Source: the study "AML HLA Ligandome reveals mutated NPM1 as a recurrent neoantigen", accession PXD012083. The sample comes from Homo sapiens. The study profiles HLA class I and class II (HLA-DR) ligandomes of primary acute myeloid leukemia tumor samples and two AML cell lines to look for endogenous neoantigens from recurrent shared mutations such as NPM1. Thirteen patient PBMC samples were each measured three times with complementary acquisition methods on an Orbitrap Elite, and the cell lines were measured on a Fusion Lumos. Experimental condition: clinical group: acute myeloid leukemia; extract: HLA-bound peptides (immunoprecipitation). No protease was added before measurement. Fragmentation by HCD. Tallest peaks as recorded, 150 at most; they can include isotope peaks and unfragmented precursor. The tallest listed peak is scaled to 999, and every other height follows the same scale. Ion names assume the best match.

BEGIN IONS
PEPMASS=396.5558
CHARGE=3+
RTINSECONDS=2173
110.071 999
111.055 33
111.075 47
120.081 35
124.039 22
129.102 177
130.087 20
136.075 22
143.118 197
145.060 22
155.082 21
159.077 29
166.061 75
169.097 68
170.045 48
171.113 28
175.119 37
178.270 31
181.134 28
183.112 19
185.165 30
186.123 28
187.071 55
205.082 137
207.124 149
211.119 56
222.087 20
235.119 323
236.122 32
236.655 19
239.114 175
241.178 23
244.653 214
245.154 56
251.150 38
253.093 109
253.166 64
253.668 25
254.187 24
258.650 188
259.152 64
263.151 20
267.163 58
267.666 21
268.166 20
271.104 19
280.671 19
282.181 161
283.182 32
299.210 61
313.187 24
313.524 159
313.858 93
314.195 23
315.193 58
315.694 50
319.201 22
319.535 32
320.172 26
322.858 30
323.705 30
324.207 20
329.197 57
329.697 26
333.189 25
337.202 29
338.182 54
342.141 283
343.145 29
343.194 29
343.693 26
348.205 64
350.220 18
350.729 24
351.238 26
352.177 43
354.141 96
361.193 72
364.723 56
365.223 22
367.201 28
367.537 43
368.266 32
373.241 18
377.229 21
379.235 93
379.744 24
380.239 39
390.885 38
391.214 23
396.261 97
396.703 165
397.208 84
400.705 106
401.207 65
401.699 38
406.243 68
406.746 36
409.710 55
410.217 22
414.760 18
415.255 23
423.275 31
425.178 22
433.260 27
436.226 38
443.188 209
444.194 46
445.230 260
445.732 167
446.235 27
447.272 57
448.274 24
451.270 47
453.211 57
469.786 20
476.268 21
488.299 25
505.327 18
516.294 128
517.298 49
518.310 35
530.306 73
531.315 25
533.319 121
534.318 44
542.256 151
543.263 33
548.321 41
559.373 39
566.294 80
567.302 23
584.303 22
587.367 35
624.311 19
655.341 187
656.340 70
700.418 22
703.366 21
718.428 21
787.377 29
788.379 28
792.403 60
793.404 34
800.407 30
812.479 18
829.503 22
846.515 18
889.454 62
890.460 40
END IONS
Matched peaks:
205.082  y2
342.141  y3
443.188  y4
542.256  y5
655.341  y6
792.403  y7
889.454  y8
445.230  y8^2
186.123  b2
299.210  b3
533.319  b5
267.163  b5^2
323.705  b6^2
373.241  b7^2
846.515  b8
187.071  y2-H2O
425.178  y4-H2O
436.226  y8-H2O^2
169.097  b2-NH3
282.181  b3-NH3
379.235  b4-NH3
516.294  b5-NH3
258.650  b5-NH3^2
315.193  b6-NH3^2
364.723  b7-NH3^2
414.760  b8-H2O^2
505.327  a5
390.885  p-NH3^3
143.118  int(GI-CO)
171.113  int(GI)
207.124  int(PH-CO)
211.119  int(TH-CO)
235.119  int(PH)
239.114  int(TH)
251.150  int(HL)
253.093  int(HD)
268.166  int(GIP)
320.172  int(VTH-H2O)
338.182  int(VTH)
348.205  int(IPH)
350.220  int(HLV)
354.141  int(THD)
447.272  int(PHLV)
451.270  int(HLVT)
453.211  int(VTHD)
548.321  int(PHLVT)
110.071  immonium H
111.075  immonium H M+1
236.122  int(PH) M+1
259.152  b5-NH3^2 M+1
267.666  b5^2 M+1
283.182  b3-NH3 M+1
324.207  b6^2 M+1
343.145  y3 M+1
365.223  b7-NH3^2 M+1
380.239  b4-NH3 M+1
444.194  y4 M+1
445.732  y8^2 M+1
446.235  y8^2 M+2
448.274  int(PHLV) M+1
517.298  b5-NH3 M+1
534.318  b5 M+1
543.263  y5 M+1
656.340  y6 M+1
793.404  y7 M+1
890.460  y8 M+1
Proposed sequence: KGIPHLVTHDA [firm]
PTMs: none; Elemental formula: C53H86N16O15; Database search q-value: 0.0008; Order not fixed by the main ion series: K1-G2, D10-A11